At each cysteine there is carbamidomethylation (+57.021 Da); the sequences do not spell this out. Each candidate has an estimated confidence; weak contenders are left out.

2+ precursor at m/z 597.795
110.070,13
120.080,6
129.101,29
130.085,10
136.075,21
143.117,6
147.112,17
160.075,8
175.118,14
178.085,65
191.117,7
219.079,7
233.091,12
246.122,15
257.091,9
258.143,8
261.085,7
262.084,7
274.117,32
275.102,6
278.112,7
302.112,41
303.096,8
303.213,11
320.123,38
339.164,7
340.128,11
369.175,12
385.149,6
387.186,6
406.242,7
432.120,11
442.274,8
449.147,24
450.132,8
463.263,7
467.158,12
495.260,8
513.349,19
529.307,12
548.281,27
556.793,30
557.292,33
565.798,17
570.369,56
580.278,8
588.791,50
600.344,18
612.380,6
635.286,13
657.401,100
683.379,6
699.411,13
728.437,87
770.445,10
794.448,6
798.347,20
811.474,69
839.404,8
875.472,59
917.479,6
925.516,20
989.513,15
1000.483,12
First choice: [Acetyl]-YNM[Oxidation]ASGPIRK
Match confidence: weak, 55%
Neutral mass: 1193.575 Da
Marked peaks: 129.101 -> y1-H2O+ | 130.085 -> y1-NH3+ | 136.075 -> imm Y | 147.112 -> y1+ | 178.085 -> a1+ | 219.079 -> int M[Oxidation]A | 262.084 -> int NM[Oxidation] | 302.112 -> b2-H2O+ | 303.096 -> b2-NH3+ | 303.213 -> y2+ | 320.123 -> b2+ | 449.147 -> b3-H2O+ | 450.132 -> b3-NH3+ | 463.263 -> y9-CH4SO++ | 467.158 -> b3+ | 495.260 -> y9++ | 513.349 -> y4+ | 565.798 -> precursor-CH4SO++ | 570.369 -> y5+ | 588.791 -> precursor-H2O++ | 657.401 -> y6+ | 728.437 -> y7+ | 811.474 -> y8-CH4SO+ | 875.472 -> y8+ | 925.516 -> y9-CH4SO+ | 989.513 -> y9+

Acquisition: Organism(s): Flavobacterium johnsoniae UW101. Proteolytic enzyme: trypsin. MS used: Orbitrap Fusion Lumos.